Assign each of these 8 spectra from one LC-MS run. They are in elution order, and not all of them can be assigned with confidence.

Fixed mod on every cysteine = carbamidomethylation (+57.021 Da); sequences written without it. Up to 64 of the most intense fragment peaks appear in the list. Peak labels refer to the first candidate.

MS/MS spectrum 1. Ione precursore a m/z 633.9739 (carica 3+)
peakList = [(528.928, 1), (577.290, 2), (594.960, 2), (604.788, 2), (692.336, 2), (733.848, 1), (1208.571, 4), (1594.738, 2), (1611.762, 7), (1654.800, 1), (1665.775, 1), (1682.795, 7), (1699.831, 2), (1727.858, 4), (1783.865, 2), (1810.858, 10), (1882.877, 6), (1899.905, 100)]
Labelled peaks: [(692.336, "y(7)+"), (1727.858, "y(15)+"), (1208.571, "b(10)+"), (604.788, "b(10)++"), (1611.762, "b(14)+"), (1682.795, "b(15)+ +A"), (1810.858, "b(16)+ +Q"), (733.848, "b(13)-NH3++"), (1594.738, "b(14)-NH3+"), (1665.775, "b(15)-NH3+"), (1654.800, "a(15)+"), (1899.905, "parent+")]
Candidate: GDRPERPREDFGAQAQA (prob. 90%)

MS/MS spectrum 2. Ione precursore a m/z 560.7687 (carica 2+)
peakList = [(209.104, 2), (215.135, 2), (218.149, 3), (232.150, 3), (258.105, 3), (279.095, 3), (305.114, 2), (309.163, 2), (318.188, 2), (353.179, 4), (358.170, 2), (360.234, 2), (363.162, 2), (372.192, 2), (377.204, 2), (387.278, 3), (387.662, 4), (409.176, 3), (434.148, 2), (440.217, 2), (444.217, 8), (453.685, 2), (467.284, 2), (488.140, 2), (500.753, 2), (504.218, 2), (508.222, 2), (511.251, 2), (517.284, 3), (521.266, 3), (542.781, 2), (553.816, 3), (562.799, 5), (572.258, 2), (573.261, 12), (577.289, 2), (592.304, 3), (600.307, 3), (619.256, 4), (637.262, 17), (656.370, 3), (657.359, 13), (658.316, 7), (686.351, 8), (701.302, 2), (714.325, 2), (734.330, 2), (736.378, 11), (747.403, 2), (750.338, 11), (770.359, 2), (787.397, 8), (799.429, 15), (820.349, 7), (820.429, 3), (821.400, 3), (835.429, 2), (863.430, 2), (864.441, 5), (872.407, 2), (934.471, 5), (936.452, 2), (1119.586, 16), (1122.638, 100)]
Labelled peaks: [(508.222, "y(4)+"), (637.262, "y(5)+ +E"), (750.338, "y(6)+ +L"), (863.430, "y(7)+ +I"), (258.105, "b(2)+ +EQ"), (573.261, "y(5)-CH4SO+"), (619.256, "y(5)-H2O+"), (686.351, "y(6)-CH4SO+"), (799.429, "y(7)-CH4SO+"), (353.179, "b(3)-H2O+")]
Candidate: EQILEM(ox)EGR (prob. 90%)

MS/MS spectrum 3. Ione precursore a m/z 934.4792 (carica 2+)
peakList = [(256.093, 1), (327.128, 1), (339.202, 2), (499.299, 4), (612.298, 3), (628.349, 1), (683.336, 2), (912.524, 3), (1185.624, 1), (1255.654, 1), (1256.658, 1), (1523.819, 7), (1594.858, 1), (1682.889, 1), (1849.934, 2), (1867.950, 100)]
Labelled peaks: [(499.299, "y(4)+"), (912.524, "y(8)+"), (1185.624, "y(11)+ +TGD"), (1256.658, "y(12)+ +A"), (1523.819, "y(15)+ +PAV"), (1594.858, "y(16)+ +A"), (612.298, "b(7)+"), (683.336, "b(8)+ +A"), (256.093, "b(3)-H2O+"), (327.128, "b(4)-H2O+"), (1867.950, "parent+"), (339.202, "int. APAV")]
Candidate: GESAPAVATGDGVKEPLNR (prob. 90%)

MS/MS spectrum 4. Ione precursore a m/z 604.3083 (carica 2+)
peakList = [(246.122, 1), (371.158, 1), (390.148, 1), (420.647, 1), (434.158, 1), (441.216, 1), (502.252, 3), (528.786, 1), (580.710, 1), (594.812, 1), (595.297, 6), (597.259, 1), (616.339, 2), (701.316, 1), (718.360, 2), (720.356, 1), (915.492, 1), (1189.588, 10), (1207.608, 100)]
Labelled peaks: [(720.356, "y(6)+"), (718.360, "b(6)+"), (701.316, "b(6)-NH3+"), (595.297, "parent-H2O++"), (1207.608, "parent+")]
Candidate: RMSLTELSDR (prob. 60%)

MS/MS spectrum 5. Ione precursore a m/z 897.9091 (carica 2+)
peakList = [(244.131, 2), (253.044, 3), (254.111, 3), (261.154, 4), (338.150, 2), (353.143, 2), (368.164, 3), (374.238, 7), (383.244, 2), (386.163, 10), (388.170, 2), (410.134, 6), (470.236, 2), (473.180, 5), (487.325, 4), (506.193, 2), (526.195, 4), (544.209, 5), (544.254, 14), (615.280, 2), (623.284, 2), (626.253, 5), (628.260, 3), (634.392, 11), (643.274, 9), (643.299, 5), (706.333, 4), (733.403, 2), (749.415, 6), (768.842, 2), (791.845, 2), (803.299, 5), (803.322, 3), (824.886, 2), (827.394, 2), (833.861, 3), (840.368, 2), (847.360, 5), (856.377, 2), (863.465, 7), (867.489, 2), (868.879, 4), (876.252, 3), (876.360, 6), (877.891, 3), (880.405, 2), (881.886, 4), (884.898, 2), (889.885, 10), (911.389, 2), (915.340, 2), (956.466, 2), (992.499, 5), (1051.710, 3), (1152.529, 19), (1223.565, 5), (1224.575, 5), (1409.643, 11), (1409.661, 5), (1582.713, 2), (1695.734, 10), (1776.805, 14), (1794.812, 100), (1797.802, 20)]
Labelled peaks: [(261.154, "y(2)+ +NK"), (374.238, "y(3)+ +L"), (487.325, "y(4)+ +L"), (634.392, "y(5)+ +F"), (749.415, "y(6)+ +D"), (863.465, "y(7)+ +N"), (992.499, "y(8)+ +E"), (1152.529, "y(9)+ +C"), (1223.565, "y(10)+ +A"), (1409.643, "y(11)+ +W"), (1695.734, "y(14)+ +NGD"), (386.163, "b(4)+"), (643.274, "b(6)+ +WA"), (244.131, "y(2)-NH3+"), (254.111, "b(3)-NH3+"), (626.253, "b(6)-NH3+"), (615.280, "a(6)+"), (1794.812, "parent+"), (1224.575, "y(10)+ M+1")]
Candidate: VNGDWACENDFLLNK (prob. 99%)

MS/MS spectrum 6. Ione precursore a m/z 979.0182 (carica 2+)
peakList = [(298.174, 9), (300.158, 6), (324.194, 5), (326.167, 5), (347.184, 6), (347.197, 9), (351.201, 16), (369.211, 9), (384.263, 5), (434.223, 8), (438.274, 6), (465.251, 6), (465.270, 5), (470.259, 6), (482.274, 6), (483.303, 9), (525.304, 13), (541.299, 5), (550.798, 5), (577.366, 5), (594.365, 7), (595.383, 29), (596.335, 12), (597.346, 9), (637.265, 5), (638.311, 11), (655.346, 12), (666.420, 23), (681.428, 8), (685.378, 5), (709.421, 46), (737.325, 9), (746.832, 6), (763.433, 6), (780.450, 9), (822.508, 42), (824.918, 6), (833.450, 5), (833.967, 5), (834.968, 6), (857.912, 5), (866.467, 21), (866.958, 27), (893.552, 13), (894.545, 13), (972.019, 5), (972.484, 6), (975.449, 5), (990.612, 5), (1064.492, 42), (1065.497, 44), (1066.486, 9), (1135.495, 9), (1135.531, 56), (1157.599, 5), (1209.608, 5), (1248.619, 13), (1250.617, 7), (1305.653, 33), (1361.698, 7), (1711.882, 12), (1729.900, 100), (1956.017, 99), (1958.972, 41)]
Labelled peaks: [(347.197, "y(3)+ +AEK"), (434.223, "y(4)+ +S"), (1064.492, "y(10)+"), (1135.531, "y(11)+ +A"), (1248.619, "y(12)+ +I"), (1361.698, "y(13)+ +L"), (1729.900, "y(17)+"), (438.274, "b(4)+"), (525.304, "b(5)+ +S"), (596.335, "b(6)+ +A"), (709.421, "b(7)+ +L"), (822.508, "b(8)+ +I"), (893.552, "b(9)+ +A"), (990.612, "b(10)+ +P"), (1711.882, "y(17)-H2O+"), (681.428, "a(7)+"), (298.174, "int. PLS"), (369.211, "int. PLSA"), (595.383, "int. PLSALI"), (1065.497, "y(10)+ M+1")]
Candidate: NIPLSALIAPDGTM(ox)LSAEK (prob. 99%)

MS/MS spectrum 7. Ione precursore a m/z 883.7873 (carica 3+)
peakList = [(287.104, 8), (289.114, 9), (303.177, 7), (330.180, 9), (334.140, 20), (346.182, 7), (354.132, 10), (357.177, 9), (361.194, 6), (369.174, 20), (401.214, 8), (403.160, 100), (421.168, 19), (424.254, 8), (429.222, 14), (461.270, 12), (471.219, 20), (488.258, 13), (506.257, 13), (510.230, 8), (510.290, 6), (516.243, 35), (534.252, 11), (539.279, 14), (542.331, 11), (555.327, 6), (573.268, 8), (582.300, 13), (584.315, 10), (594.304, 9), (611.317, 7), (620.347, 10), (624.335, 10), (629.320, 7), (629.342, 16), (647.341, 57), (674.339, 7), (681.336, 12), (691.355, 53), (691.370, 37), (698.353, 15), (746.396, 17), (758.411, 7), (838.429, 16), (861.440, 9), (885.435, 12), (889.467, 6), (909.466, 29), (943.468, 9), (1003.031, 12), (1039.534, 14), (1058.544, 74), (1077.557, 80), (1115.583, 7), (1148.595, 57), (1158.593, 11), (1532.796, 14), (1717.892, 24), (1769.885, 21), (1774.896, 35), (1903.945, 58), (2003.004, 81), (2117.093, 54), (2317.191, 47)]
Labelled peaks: [(303.177, "y(3)+ +GAR"), (594.304, "y(6)+ +GPH"), (691.370, "y(7)+ +P"), (346.182, "y(7)++"), (838.429, "y(8)+ +F"), (909.466, "y(9)+ +A"), (1077.557, "y(11)+ +PA"), (539.279, "y(11)++"), (1148.595, "y(12)+ +A"), (624.335, "y(13)++ +V"), (1532.796, "y(16)+ +VGE"), (1717.892, "y(18)+ +GQ"), (1774.896, "y(19)+ +G"), (1903.945, "y(20)+ +E"), (2003.004, "y(21)+ +V"), (1058.544, "y(22)++ +L"), (1158.593, "y(24)++ +SI"), (334.140, "b(3)+ +DAF"), (421.168, "b(4)+ +S"), (534.252, "b(5)+ +I"), (647.341, "b(6)+ +L"), (746.396, "b(7)+ +V"), (674.339, "y(7)-NH3+"), (943.468, "y(20)-H2O++"), (403.160, "b(4)-H2O+"), (516.243, "b(5)-H2O+"), (629.320, "b(6)-H2O+"), (506.257, "a(5)+"), (357.177, "int. GEVA")]
Candidate: DAFSILVEGGQVGEVAPAAFPGPHGAR (prob. 99%)

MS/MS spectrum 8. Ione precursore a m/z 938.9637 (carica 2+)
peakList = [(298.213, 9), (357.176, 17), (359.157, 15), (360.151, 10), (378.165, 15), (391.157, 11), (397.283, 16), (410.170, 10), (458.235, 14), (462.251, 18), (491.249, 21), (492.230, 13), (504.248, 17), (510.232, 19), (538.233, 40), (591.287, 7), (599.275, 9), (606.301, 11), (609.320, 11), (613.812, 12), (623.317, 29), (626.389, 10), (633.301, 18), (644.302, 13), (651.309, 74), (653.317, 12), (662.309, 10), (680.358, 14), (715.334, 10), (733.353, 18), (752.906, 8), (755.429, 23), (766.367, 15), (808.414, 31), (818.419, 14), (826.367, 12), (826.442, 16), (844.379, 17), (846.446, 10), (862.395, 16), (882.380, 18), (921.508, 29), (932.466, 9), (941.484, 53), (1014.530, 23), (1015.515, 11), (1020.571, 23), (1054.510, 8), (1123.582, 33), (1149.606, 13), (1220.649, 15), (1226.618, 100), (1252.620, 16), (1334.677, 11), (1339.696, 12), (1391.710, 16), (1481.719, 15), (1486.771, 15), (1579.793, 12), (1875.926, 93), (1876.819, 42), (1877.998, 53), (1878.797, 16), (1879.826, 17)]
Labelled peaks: [(591.287, "y(4)+"), (818.419, "y(6)+ +VQ"), (1014.530, "y(8)+ +PV"), (1226.618, "y(10)+ +PD"), (613.812, "y(10)++"), (1339.696, "y(11)+ +L"), (1486.771, "y(12)+ +F"), (391.157, "b(4)+"), (538.233, "b(5)+ +F"), (651.309, "b(6)+ +L"), (808.414, "y(13)-H2O++"), (633.301, "b(6)-H2O+"), (510.232, "a(5)+"), (623.317, "a(6)+"), (359.157, "int. QTE"), (410.170, "int. DFF")]
Candidate: GADFFLPDPVVQTEWR (prob. 90%)

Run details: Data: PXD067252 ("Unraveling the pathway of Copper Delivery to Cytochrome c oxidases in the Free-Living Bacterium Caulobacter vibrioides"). The origin of the sample is Caulobacter vibrioides NA1000. The study examines how Caulobacter vibrioides delivers copper to its aa3-type and cbb3-type cytochrome c oxidases, including the roles of the FixI ATPase, the PccA chaperone, CtaG and the outer membrane receptor TccA. Label-free proteomics compared whole-cell proteomes of wild type and Cu-trafficking or oxidase mutants, and of cells grown aerobically or microaerobically in PYE medium. Experimental condition: strain: NA1000; material: whole cells. Enzymatic digestion was performed using trypsin. Mass spectrometer used: timsTOF Pro.